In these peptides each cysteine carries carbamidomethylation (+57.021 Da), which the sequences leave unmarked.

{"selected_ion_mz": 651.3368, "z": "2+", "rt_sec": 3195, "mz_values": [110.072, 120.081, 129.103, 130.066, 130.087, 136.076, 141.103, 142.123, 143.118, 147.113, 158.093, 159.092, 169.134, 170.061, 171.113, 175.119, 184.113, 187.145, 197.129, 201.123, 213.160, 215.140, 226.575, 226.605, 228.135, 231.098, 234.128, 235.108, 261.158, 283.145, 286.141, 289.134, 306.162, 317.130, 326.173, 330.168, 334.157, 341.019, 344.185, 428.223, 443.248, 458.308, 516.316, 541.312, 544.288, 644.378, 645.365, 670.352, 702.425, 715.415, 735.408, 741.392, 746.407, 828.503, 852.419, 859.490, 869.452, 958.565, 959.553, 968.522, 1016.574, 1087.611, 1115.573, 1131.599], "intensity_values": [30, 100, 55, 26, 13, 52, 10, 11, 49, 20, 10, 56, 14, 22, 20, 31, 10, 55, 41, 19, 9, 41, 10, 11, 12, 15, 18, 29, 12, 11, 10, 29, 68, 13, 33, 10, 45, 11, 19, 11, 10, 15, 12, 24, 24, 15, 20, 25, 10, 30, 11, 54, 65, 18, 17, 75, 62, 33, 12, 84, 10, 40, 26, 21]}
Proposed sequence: WFVQAELVN(-nh3)GR
Match confidence: medium, 70%
Observed mass: 1300.659 Da
Assignments:
| m/z | ion |
|---|---|
| 120.081 | immonium F |
| 968.522 | y9 |
| 306.162 | a2 |
| 869.452 | y8 |
| 159.092 | immonium W |
| 741.392 | y7 |
| 334.157 | b2 |
| 175.119 | y1 |
| 670.352 | y6 |
| 541.312 | y5 |
| 852.419 | y8-17 |
| 428.223 | y4 |
| 158.093 | y1-17 |

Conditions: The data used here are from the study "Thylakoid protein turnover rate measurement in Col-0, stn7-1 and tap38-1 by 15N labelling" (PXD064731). Species sampled: Arabidopsis thaliana. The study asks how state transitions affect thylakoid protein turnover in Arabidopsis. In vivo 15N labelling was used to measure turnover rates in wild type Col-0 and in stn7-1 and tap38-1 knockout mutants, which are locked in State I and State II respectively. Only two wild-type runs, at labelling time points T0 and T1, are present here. The proteins underwent trypsin digestion. The mass spectrometer used was Orbitrap Exploris 240, with HCD as the fragmentation method.